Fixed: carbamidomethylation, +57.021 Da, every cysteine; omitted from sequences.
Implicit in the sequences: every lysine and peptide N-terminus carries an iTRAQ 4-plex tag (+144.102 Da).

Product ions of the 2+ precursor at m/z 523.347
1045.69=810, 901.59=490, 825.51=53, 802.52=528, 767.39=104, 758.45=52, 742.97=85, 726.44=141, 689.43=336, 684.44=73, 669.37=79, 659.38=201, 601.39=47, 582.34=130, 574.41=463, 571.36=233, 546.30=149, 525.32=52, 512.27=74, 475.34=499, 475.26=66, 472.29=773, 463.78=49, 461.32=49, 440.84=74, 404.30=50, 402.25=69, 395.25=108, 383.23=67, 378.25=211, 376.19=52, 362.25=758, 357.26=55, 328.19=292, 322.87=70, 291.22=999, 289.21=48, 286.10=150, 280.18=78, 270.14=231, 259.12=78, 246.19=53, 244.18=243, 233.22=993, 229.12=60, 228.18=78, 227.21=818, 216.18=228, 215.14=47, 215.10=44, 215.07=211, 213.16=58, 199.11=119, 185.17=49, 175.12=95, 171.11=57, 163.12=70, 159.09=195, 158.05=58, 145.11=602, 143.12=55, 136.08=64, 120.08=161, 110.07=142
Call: VLDVLAK [99%]
Elemental formula: C43[13C]6H88N10[15N]2O12; Backbone bonds with an ion: 6 of 6; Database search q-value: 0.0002; Precursor neutral mass: 1044.679 Da; Order taken from the database: none
Fragment assignments:
| m/z | ion |
|---|---|
| 291.22 | y1 |
| 362.25 | y2 |
| 475.34 | y3 |
| 574.41 | y4 |
| 689.43 | y5 |
| 802.52 | y6 |
| 244.18 | b1 |
| 357.26 | b2 |
| 472.29 | b3 |
| 571.36 | b4 |
| 684.44 | b5 |
| 216.18 | a1 |
| 1045.69 | parent |
| 328.19 | LDV internal |
| 145.11 | whole tag |

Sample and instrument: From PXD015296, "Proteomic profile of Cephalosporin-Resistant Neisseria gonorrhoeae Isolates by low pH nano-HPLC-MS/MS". In terms of species, the sample is from Neisseria gonorrhoeae. The protease used was trypsin. Data acquired on Q Exactive.